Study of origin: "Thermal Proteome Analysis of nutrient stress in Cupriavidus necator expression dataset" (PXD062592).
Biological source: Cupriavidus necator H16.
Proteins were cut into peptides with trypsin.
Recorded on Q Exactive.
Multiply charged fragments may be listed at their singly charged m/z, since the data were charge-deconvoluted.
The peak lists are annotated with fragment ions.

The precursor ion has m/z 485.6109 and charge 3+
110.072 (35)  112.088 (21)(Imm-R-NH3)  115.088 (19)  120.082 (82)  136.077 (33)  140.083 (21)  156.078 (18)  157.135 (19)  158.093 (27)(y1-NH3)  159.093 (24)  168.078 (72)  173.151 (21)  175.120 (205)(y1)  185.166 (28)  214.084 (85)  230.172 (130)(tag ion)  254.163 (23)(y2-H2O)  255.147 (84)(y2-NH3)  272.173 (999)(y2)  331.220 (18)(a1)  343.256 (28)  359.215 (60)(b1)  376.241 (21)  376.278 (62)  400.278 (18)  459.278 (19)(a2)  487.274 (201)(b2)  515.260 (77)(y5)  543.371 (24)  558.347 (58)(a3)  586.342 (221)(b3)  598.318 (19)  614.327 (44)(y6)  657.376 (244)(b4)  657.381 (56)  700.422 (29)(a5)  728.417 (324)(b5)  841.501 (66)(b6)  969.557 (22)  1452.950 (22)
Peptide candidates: {"[TMT6plex]-EQVAALVGADPR": "99%"}
PTMs: a TMT 6/10/11-plex tag on the N-terminus | Formula: C60[13C]4H108N17[15N]O20 | Error: +1.2 ppm | Explained intensity: 80% | Bond coverage: 9 of 11 | Order taken from the database: G8-D10